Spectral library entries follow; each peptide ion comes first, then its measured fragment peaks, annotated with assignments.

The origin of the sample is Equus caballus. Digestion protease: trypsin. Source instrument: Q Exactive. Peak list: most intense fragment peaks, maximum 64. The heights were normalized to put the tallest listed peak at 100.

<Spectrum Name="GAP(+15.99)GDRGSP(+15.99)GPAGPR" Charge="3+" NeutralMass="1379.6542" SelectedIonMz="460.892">
<mz_array>626.805 101.071 400.231 497.283 359.028 329.193 756.327 586.255 570.280 484.257 554.302 167.055 249.144 334.180 667.346 129.066 418.540 378.667</mz_array>
<intensity_array>100 71 59 55 41 40 38 37 36 35 32 32 32 31 22 16 14 14</intensity_array>
<ann>"y13^2" "a2" "y4" "y5" "" "y3" "" "internal P(+15.99)GDRGS" "y12^2" "y10^2" "y6" "" "y5^2" "y7^2" "y7" "b2" "" ""</ann>
</Spectrum>
Assignment confidence: 90%

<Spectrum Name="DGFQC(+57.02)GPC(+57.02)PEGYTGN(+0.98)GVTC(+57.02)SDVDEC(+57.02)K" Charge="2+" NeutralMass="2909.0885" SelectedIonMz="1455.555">
<mz_array>120.081 307.144 1113.418 551.213 1269.510 320.125 315.112 650.279 1441.556 418.175 258.090 133.043 1012.365 436.186 115.087 475.142 765.307 852.338 1988.771 1542.602 332.138 138.055 147.113 204.086 447.147 448.183 101.071 284.124 922.315 230.096 541.208 484.186 720.282 227.102 1384.523 276.134 129.102 289.096</mz_array>
<intensity_array>100 66 54 47 38 36 35 33 32 31 31 30 30 28 25 24 23 22 21 21 18 18 17 17 17 17 17 16 16 14 14 14 13 13 13 9 9 9</intensity_array>
<ann>"imm. F" "y2" "y9" "y4" "y11" "b3" "internal C(+57.02)GP" "y5" "y13" "y3-H2O" "internal PC(+57.02)" "imm. C(cam)" "y8" "y3" "" "internal C(+57.02)GPC(+57.02)" "y6" "y7" "y18" "y14" "" "" "y1" "" "" "b4" "imm. Q" "internal PEG" "b8" "internal PC(+57.02)-CO" "internal PC(+57.02)PEG" "internal PC(+57.02)PE" "" "internal PE" "y12" "internal FQ" "y1-H2O" "internal QC(+57.02)"</ann>
</Spectrum>
Assignment confidence: 98%

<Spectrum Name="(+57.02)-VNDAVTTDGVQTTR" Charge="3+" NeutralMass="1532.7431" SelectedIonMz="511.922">
<mz_array>129.102 505.272 457.204 386.167 661.362 377.214 175.119 776.389 271.139 136.076 488.245 556.272 226.118 781.383 301.114 184.108 185.092 101.071 487.262 230.077 158.092 412.182 244.135 215.139 341.145 276.166 130.086 217.081 604.341 157.097 440.177 259.140 877.438 274.103 327.166 147.113 167.081 110.071 175.107 369.140 639.309 204.134 291.166 243.133 116.071 428.261 450.170 528.278 102.055 910.424 173.128 201.123 942.462 107.049 309.155 249.160 300.119 361.676 129.066 203.102</mz_array>
<intensity_array>100 53 50 41 25 23 22 17 15 12 12 11 10 9 9 9 9 9 9 8 8 8 8 7 7 7 7 7 7 7 6 6 6 6 6 5 5 5 4 4 4 4 4 4 4 4 4 3 3 3 3 3 3 3 3 2 2 2 2 2</intensity_array>
<ann>"a1" "y4" "b4" "b3" "y6" "y3" "y1" "y7" "b2" "" "y4-NH3" "b5" "" "" "internal NDA" "" "internal TT-H2O" "imm. Q" "y4-H2O" "internal ND" "y1-NH3" "" "y4-H2O^2" "" "" "y2" "" "internal TD" "y5" "b1" "b4-NH3" "y2-NH3" "y8" "internal TDG" "" "" "" "" "internal TT-CO" "b3-NH3" "b6-H2O" "" "" "" "" "" "" "a5" "" "" "internal VT-CO" "internal VT" "" "" "" "" "" "" "" "internal TT"</ann>
</Spectrum>
Assignment confidence: 90%